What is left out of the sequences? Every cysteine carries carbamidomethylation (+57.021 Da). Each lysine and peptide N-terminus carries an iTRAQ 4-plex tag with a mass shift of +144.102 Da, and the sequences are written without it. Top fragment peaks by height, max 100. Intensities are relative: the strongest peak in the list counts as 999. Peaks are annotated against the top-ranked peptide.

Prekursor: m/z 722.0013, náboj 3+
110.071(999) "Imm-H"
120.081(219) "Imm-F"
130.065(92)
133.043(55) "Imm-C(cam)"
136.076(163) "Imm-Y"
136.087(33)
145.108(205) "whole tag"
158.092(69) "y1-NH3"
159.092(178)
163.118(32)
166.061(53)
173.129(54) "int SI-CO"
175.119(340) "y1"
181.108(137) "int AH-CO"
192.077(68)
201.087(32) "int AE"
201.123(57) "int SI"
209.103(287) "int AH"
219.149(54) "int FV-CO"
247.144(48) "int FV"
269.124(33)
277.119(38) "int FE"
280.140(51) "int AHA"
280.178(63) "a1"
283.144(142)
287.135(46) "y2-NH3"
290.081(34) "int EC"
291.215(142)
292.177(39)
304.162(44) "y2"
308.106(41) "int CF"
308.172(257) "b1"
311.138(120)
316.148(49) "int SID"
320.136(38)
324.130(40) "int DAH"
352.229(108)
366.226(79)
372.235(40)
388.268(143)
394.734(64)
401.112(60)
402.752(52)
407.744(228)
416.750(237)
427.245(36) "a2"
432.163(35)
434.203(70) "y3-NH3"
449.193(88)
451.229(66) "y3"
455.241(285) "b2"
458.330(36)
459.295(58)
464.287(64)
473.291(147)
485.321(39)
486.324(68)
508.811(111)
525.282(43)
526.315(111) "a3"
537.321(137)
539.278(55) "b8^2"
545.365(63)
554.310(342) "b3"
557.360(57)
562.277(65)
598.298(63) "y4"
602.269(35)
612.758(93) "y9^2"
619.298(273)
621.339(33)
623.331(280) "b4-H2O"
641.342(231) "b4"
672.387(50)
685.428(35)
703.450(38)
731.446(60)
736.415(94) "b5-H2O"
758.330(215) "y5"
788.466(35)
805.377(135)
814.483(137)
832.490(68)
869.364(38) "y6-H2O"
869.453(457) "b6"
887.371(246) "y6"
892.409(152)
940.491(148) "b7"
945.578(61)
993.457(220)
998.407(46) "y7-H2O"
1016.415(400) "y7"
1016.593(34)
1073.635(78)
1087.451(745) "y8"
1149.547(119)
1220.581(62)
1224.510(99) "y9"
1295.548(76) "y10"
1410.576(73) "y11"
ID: YFVSIDAHAEECFFER
Probability correct: 99%
Chemical formula: C96[13C]3H138N23[15N]O29S | Mass error: -1.5 ppm | Share of listed intensity explained: 62% | Bonds covered: 15 of 15 | Species: Mus musculus | Order not shown by the fragments: none

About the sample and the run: Derived from Mus musculus. Recorded for this sample: material: sperm; itraq mix: Cmtm4 knockout and wild type. The protease here was trypsin. The spectra were recorded on Q Exactive.